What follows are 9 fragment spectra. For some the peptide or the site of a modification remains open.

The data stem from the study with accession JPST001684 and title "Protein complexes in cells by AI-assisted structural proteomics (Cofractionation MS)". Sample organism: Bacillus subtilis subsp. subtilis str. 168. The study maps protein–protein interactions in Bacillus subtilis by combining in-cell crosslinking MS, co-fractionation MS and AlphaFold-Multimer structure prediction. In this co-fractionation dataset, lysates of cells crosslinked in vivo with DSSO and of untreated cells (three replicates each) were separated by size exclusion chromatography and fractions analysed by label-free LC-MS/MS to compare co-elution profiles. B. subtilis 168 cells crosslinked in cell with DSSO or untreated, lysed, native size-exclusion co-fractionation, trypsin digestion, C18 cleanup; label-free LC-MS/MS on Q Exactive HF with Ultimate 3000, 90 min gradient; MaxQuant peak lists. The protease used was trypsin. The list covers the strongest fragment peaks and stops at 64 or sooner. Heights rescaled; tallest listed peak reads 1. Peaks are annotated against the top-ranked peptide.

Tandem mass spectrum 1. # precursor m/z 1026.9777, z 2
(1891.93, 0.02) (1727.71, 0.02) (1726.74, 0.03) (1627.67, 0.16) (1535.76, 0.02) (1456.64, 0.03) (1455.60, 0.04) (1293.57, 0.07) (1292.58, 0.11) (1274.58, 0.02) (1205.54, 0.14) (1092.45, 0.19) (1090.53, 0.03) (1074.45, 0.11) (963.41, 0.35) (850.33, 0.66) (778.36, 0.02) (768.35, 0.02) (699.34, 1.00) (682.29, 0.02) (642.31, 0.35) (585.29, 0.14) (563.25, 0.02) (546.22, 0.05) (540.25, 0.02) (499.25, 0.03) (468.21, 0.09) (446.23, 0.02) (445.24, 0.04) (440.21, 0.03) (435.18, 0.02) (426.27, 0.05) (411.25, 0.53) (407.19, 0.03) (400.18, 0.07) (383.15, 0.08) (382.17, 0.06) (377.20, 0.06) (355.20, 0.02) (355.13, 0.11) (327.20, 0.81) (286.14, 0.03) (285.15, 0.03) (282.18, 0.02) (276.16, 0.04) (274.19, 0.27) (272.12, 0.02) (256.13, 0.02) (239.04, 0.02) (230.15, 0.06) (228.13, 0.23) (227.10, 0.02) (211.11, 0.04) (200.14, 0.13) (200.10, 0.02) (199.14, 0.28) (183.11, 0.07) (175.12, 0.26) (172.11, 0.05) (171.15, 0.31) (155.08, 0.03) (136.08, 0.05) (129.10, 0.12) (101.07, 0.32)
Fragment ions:
y1+ 175.12
y2+ 274.19
y3+ 411.25
y4+ 585.29
y5+ 642.31
y6+ 699.34
y7+ 850.33
y8+ 963.41
y9+ 1092.45
y10+ 1205.54
y11+ 1292.58
y14+ 1627.67
y15+ 1726.74
b2+ 199.14
b3+ 327.20
b4+ 426.27
y9-H2O+ 1074.45
a2+ 171.15
internal VQ-CO 200.14
internal VQ 228.13
internal VGD 272.12
internal QVG 285.15
internal QVGD 400.18
internal VGDY 435.18
imm Q 101.07
imm Y 136.08
Call: VVQVGDYSLELC[+47.9847]GGC[+71.0371]HVR, tentative, 40% or something unlisted, tentative, 60%

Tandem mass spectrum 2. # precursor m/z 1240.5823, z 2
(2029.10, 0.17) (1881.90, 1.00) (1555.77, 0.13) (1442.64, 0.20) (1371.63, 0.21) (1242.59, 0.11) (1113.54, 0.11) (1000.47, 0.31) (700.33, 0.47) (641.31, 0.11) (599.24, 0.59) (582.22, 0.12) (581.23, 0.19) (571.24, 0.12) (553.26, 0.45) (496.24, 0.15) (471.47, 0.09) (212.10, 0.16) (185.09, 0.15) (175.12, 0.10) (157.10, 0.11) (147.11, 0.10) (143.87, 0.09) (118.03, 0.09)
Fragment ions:
y1+ 147.11
y4+ 496.24
y5+ 553.26
y6+ 700.33
y9+ 1000.47
y10+ 1113.54
y11+ 1242.59
y12+ 1371.63
y13+ 1442.64
y14+ 1555.77
y18+ 1881.90
b2+ 185.09
b7+ 599.24
b7-H2O+ 581.23
b7-NH3+ 582.22
a2+ 157.10
a7+ 571.24
internal PN 212.10
Call: SPNGGGEPTGALAEEINSVFGSFDK, fairly confident, 90%

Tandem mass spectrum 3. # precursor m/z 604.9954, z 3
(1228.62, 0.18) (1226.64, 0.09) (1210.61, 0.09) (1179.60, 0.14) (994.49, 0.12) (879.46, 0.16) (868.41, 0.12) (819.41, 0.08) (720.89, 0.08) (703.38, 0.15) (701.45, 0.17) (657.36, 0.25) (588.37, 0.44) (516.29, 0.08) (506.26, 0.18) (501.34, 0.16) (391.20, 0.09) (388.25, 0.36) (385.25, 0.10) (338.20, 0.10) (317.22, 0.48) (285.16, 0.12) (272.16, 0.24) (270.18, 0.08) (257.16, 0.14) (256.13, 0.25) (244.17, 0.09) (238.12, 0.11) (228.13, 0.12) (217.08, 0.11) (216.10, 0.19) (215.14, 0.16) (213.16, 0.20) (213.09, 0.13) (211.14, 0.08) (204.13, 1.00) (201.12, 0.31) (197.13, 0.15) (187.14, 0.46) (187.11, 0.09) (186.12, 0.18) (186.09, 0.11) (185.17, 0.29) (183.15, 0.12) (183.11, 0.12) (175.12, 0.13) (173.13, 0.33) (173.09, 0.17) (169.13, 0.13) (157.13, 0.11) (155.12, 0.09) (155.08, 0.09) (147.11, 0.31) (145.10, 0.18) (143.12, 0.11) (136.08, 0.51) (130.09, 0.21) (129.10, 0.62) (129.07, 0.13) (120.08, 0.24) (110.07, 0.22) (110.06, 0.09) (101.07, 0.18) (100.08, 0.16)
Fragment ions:
y1+ 147.11
y2+ 204.13
y3+ 317.22
y4+ 388.25
y5+ 501.34
y6+ 588.37
y7+ 701.45
y11+ 1228.62
y13++ 720.89
b2+ 173.09
y1-H2O+ 129.10
y1-NH3+ 130.09
y2-H2O+ 186.12
y2-NH3+ 187.11
y11-H2O+ 1210.61
b2-H2O+ 155.08
b3-H2O+ 256.13
a2+ 145.10
internal SLA 272.16
internal LSLA 385.25
imm Q 101.07
imm Y 136.08
Call: ATTVIVPDYQLSLAIGK and an aluminium ion in place of three protons (+23.958 Da), position not fixed by the fragments, fairly confident, 90%

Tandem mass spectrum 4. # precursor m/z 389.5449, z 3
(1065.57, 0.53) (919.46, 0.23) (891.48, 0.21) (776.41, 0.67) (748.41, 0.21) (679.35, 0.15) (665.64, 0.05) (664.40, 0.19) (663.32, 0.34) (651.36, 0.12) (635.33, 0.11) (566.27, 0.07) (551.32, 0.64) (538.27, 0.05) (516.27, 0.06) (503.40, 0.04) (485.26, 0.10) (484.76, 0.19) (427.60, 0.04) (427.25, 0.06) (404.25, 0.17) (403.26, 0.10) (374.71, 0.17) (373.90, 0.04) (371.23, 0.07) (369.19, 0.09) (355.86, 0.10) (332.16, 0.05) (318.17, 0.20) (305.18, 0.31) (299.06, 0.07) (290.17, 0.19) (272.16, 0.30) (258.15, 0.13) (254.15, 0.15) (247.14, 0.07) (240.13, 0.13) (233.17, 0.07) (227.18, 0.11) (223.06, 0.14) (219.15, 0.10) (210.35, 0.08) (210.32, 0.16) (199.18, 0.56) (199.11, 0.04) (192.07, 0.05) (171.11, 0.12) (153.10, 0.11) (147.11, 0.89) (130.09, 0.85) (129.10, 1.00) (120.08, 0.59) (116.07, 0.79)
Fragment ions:
y1+ 147.11
y2+ 290.17
y3+ 403.26
y6++ 427.25
y7++ 484.76
y8+ 1065.57
y8+++ 355.86
b2+ 199.11
y1-H2O+ 129.10
y1-NH3+ 130.09
y2-H2O+ 272.16
a2+ 171.11
internal PDR 369.19
internal DRFF 566.27
internal PDRFF 663.32
internal PDRFFL 776.41
imm F 120.08
Call: TPDRFFLE[Methyl]K, fairly confident, 90%

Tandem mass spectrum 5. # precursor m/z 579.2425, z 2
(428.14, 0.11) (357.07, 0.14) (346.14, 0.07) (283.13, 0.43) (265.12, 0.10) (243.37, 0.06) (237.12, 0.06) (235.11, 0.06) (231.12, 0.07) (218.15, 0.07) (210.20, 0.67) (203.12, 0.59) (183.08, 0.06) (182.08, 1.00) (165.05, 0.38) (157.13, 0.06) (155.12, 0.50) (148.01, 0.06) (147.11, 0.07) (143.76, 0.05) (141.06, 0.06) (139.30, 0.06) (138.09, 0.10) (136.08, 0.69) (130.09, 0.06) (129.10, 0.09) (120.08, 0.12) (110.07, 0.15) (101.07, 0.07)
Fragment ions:
y1+ 182.08
y2+ 283.13
b2+ 231.12
b3+ 346.14
y2-H2O+ 265.12
a2+ 203.12
imm Q 101.07
imm Y 136.08
Call: VMDENSAQTY, tentative, 60% or something unlisted, tentative, 40%

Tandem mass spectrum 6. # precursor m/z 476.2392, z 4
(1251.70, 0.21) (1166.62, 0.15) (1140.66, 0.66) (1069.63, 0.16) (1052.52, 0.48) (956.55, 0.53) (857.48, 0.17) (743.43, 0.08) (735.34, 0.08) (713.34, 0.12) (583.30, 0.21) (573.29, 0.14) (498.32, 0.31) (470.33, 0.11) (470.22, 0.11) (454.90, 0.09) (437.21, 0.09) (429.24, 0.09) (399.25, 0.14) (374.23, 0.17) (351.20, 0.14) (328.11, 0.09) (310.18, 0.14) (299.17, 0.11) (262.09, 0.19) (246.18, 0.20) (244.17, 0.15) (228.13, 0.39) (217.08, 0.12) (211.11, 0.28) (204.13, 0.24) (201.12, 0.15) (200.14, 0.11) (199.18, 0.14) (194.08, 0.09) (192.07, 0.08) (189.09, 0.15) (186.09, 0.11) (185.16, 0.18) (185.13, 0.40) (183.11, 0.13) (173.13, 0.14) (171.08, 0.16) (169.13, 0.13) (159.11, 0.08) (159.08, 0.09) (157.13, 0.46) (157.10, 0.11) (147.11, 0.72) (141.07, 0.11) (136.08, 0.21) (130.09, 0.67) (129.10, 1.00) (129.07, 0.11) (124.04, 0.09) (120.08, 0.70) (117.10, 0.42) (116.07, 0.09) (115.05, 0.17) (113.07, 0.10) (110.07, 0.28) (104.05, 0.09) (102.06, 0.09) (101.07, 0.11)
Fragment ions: none
Call: unassigned

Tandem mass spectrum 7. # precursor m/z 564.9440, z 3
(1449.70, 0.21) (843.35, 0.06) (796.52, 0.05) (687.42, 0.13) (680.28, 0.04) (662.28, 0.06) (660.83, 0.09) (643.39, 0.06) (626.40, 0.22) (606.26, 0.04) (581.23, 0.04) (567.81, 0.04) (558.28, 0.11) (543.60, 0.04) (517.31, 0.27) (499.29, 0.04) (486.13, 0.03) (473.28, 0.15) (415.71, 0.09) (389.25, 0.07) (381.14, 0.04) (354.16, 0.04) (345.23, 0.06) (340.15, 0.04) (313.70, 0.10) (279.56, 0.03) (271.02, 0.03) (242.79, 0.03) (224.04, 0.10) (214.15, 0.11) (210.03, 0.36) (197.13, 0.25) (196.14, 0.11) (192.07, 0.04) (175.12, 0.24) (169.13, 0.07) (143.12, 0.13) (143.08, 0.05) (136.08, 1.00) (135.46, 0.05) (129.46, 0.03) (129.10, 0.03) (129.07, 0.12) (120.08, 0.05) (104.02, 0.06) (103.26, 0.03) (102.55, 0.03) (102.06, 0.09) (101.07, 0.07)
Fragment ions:
y1+ 175.12
y3+ 389.25
y4+ 517.31
y6+ 687.42
b6+ 680.28
b7+ 843.35
b6-H2O+ 662.28
a1+ 101.07
a2+ 214.15
imm Y 136.08
Call: QIEADVYYGIQTLR plus an aluminium ion in place of three protons (+23.958 Da), site not determined, fairly confident, 90%

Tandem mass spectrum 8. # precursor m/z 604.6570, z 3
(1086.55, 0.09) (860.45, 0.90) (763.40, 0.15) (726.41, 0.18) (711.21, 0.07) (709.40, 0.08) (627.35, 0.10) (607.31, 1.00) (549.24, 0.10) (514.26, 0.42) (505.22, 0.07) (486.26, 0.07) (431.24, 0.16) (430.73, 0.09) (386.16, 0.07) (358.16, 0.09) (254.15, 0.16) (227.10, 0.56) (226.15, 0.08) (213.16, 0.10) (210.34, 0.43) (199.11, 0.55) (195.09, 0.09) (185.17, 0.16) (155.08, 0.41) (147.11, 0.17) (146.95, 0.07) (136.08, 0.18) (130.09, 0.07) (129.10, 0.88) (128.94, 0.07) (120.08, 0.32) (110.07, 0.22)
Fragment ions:
y1+ 147.11
y5+ 607.31
y7+ 763.40
y8+ 860.45
y8++ 430.73
y10+ 1086.55
b2+ 213.16
b6+ 627.35
b7+ 726.41
y1-H2O+ 129.10
y1-NH3+ 130.09
a2+ 185.17
internal PG 155.08
internal PE-CO 199.11
internal PE 227.10
internal PGV 254.15
imm F 120.08
Call: IVKGDNVPEPGVPESFK, fairly confident, 90%

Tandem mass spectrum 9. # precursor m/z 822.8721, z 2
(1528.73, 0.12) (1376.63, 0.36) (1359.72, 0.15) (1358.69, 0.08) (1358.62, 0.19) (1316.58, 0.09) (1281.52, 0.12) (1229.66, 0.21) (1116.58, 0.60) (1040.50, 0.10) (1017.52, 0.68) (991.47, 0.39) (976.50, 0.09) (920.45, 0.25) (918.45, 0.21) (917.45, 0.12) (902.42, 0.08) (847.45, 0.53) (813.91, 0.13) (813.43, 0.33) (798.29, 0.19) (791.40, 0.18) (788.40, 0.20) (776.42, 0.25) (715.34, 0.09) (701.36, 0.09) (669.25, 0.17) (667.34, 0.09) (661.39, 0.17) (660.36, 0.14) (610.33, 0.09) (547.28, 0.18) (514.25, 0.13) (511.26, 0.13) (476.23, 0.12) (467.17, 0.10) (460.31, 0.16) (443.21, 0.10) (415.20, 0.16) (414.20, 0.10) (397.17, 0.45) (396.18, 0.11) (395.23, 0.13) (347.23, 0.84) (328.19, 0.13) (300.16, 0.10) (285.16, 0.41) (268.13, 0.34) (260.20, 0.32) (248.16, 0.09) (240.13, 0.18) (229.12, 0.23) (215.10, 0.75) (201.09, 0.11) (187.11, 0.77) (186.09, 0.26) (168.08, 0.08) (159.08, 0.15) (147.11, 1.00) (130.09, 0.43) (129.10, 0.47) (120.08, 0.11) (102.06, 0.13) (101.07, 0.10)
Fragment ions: none
Call: none found